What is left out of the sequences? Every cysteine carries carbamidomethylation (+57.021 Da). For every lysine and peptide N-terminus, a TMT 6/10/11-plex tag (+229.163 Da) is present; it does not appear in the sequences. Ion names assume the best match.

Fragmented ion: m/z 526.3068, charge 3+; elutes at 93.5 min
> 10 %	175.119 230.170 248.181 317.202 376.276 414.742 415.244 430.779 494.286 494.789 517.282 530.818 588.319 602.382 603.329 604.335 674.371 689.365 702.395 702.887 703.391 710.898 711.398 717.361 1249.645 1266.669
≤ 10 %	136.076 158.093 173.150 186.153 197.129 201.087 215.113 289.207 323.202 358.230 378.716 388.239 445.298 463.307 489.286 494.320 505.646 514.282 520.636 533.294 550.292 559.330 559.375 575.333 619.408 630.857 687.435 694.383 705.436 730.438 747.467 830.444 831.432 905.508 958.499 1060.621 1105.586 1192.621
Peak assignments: 175.119 is y1 +R, 619.408 is y3 +SK, 747.467 is y4 +Q, 430.779 is y5^2+ +L, 1060.621 is y7 +AE, 530.818 is y7^2+, 630.857 is y9^2+ +AE, 317.202 is b1 +S, 388.239 is b2 +A, 517.282 is b3 +E, 588.319 is b4 +A, 717.361 is b5 +E, 830.444 is b6 +L, 958.499 is b7 +Q, 158.093 is y1-17, 602.382 is y3-17, 730.438 is y4-17, 289.207 is a1, 489.286 is a3, 689.365 is a5, 520.636 is parent-17^3+, 230.170 is tag ion
ID: SAEAELQSKR (confidence 0.99)
Chemical formula: C61[13C]8H119N17[15N]2O22; Theoretical neutral mass: 1575.8986 Da; Matched intensity: 40%; Cleavages seen: 8 of 9; Protein's organism: Homo sapiens

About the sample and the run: Derived from Homo sapiens. Recorded for this sample: material: lung tissue; clinical group: never-smoker lung adenocarcinoma without EGFR or ALK alteration; extract: tryptic peptides, high-pH reversed-phase fraction, global proteome; fraction: 7. The peptides come from proteins digested with trypsin. Instrument = Q Exactive; fragmentation = HCD.